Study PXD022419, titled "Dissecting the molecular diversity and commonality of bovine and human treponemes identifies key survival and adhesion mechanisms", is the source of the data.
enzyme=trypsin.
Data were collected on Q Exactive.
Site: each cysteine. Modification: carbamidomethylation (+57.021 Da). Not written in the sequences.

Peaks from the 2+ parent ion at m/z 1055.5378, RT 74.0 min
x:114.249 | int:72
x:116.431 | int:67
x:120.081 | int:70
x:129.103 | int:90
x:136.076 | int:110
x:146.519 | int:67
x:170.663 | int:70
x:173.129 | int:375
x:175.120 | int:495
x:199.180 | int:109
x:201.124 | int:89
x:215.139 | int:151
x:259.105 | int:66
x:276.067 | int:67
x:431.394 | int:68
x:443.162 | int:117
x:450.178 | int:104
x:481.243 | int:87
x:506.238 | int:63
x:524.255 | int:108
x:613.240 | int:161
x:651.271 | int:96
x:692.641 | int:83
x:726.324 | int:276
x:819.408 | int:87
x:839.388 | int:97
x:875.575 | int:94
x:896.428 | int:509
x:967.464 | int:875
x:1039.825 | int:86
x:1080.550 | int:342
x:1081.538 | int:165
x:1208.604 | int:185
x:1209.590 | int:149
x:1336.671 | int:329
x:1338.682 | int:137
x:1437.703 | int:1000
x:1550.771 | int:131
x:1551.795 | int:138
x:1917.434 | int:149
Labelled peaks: 136.076 [immonium Y] | 173.129 [a2] | 175.120 [y1] | 201.124 [b2] | 215.139 [int. TL] | 259.105 [int. GGGS] | 276.067 [int. CD] | 450.178 [y3] | 613.240 [y4] | 726.324 [y5] | 896.428 [y7] | 967.464 [y8] | 1080.550 [y9] | 1208.604 [y10] | 1336.671 [y11] | 1437.703 [y12]
ID: SLGGGSTLTQQIAGLLYCDR
Certainty: 90%
Not ruled out: SLGGGSTITQQIAGLLYCDR 10%
Leucine and isoleucine cannot be told apart here.
PTMs: only the fixed ones
Molecular formula: C89H148N26O31S
Precursor error: +4.1 ppm
Share of listed intensity explained: 68%
Bond coverage: 11 of 19
Precursor neutral mass: 2109.061 Da